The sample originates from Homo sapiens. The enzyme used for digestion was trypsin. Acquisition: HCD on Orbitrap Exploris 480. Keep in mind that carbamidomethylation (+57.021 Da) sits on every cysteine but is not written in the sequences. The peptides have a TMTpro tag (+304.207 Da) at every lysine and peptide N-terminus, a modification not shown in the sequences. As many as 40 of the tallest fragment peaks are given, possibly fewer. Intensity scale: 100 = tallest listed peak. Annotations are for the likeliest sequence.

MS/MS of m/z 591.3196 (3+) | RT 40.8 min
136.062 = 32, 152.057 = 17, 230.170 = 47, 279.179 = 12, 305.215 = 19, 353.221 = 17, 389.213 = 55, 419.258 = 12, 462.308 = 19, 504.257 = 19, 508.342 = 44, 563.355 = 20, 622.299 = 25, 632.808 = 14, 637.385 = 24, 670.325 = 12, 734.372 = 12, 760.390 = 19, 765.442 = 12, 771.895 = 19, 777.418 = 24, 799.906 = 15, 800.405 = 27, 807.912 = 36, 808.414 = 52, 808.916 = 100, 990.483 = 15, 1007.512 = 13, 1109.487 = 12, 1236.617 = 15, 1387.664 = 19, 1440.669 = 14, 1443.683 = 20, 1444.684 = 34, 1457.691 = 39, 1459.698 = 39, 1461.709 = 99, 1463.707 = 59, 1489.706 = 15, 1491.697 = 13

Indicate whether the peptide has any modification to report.
No, none.

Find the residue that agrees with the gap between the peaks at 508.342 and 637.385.
Observed difference: 129.043. Matching residue: glutamate (E). Residue mass: 129.043.

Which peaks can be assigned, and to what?
y2 at 508.342, y3 at 637.385, y4 at 765.442, b1 at 419.258, b4 at 777.418, b4 2+ at 389.213, b6 at 1007.512, b6 2+ at 504.257, b8 2+ at 632.808, b2-H2O 2+ at 279.179, b4-NH3 at 760.390, b6-NH3 at 990.483, cleaved tag at 305.215

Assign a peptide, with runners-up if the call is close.
1. NRSDTEQEGK (confidence 99%)

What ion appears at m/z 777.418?
m/z 777.418 is identified as b4, representing the first 4 residues (NRSD), charge 1+.